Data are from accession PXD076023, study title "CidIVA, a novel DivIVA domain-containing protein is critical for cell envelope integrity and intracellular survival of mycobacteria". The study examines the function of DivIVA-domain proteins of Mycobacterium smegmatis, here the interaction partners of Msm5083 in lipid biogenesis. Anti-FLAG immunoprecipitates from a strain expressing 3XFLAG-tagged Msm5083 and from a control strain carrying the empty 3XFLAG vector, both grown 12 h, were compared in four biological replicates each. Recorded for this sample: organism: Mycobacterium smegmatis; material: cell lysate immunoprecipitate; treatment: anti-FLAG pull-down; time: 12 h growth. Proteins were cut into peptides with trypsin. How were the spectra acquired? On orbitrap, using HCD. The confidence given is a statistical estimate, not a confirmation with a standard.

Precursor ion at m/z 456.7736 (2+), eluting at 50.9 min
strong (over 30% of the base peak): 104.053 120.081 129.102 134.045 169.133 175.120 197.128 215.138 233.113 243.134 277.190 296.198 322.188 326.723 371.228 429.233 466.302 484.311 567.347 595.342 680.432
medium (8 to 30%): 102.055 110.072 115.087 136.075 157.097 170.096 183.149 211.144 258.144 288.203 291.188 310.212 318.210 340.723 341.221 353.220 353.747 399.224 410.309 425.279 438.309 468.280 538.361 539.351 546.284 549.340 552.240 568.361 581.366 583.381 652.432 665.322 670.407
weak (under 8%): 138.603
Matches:
- IEKLPVVD 98%
Modifications: none | Elemental formula: C42H73N9O13 | Monoisotopic mass: 911.5328 Da | Share of listed intensity explained: 45% | Backbone bonds with an ion: 6 of 7 | Order not shown by the fragments: I1-E2
Marked peaks: 134.045 [y1 +D]; 233.113 [y2 +V]; 429.233 [y4 +PV]; 670.407 [y6 +KL]; 243.134 [b2 +IE]; 371.228 [b3 +K]; 484.311 [b4 +L]; 581.366 [b5 +P]; 291.188 [b5(2+)]; 680.432 [b6 +V]; 340.723 [b6(2+)]; 353.220 [b3-H2O]; 466.302 [b4-H2O]; 215.138 [a2]; 296.198 [int. PVV]; 310.212 [int. LPV]; 438.309 [int. KLPV]; 468.280 [int. EKLP]; 102.055 [immonium E]